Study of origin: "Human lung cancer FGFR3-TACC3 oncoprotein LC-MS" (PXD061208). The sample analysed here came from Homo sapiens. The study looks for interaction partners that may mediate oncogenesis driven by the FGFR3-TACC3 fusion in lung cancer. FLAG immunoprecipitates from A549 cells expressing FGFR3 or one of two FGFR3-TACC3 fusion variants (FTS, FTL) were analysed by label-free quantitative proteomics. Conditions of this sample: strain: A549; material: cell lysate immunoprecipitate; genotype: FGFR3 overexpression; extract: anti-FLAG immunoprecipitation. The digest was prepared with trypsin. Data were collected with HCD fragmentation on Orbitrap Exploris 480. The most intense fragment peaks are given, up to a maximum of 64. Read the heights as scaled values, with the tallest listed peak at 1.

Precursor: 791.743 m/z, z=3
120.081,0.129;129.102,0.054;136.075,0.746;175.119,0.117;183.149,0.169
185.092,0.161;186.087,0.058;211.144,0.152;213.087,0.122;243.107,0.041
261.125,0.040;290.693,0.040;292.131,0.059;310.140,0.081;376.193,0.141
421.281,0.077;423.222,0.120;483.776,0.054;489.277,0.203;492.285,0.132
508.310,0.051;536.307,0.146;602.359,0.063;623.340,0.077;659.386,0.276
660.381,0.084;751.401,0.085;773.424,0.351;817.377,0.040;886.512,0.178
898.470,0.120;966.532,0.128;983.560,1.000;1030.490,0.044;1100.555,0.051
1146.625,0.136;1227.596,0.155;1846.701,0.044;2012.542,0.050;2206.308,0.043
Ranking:
  DPPLLSQFSGGQYPLNGILGGSR | 99%
Modifications: none
Calculated mass: 2372.2125 Da
Bond coverage: 16 of 22
Precursor neutral mass: 2372.207 Da
Residues the ladder does not order: D1-P2, S9-Q12, G20-S22
Fragment matches:
* 175.119 = y1
* 376.193 = y4
* 489.277 = y5
* 602.359 = y6
* 659.386 = y7
* 773.424 = y8
* 886.512 = y9
* 983.560 = y10
* 492.285 = y10++
* 1146.625 = y11
* 213.087 = b2
* 310.140 = b3
* 423.222 = b4
* 536.307 = b5
* 623.340 = b6
* 751.401 = b7
* 898.470 = b8
* 1227.596 = b12
* 966.532 = y10-NH3
* 483.776 = y10-NH3++
* 292.131 = b3-H2O
* 185.092 = a2
* 508.310 = a5
* 183.149 = PL-CO internal
* 186.087 = GQ internal
* 211.144 = PL internal
* 243.107 = GGQ internal
* 261.125 = YP internal
* 421.281 = PPLL internal
* 120.081 = imm. F
* 136.075 = imm. Y